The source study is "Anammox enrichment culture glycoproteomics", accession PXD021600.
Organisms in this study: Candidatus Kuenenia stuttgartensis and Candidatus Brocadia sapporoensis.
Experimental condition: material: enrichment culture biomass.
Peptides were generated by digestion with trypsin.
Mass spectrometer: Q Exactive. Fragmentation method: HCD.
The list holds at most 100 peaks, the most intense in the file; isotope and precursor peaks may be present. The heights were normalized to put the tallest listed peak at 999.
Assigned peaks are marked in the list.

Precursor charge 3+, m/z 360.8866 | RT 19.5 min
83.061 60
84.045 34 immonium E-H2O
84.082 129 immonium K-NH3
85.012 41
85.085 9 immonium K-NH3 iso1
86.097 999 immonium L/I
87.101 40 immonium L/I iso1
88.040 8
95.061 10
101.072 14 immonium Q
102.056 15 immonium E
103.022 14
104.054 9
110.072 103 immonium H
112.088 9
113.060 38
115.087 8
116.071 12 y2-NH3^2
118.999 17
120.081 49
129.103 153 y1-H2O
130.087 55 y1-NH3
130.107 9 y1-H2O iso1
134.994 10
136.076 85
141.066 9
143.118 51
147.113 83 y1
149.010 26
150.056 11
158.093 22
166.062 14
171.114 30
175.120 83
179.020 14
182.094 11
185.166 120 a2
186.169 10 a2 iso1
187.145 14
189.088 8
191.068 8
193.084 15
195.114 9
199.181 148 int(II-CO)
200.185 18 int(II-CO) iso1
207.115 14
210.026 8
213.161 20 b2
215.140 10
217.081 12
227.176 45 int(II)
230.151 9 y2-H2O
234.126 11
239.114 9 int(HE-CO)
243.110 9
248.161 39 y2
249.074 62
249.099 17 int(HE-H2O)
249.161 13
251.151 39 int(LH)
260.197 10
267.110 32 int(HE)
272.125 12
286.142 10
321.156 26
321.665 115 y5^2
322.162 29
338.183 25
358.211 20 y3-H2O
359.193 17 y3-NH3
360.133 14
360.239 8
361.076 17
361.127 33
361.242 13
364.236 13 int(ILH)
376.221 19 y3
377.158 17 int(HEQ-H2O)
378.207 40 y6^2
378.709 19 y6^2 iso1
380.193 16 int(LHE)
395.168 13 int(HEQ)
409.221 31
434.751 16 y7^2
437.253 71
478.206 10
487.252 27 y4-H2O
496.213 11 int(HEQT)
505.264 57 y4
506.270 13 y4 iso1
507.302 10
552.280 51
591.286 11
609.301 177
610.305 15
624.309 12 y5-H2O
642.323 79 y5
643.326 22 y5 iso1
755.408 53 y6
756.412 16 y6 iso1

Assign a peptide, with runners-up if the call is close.
VIILHEQTK
Match confidence: 99%

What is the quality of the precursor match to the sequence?
Referenced to the computed m/z of 360.8852, the error is +3.8 ppm.

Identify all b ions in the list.
b2.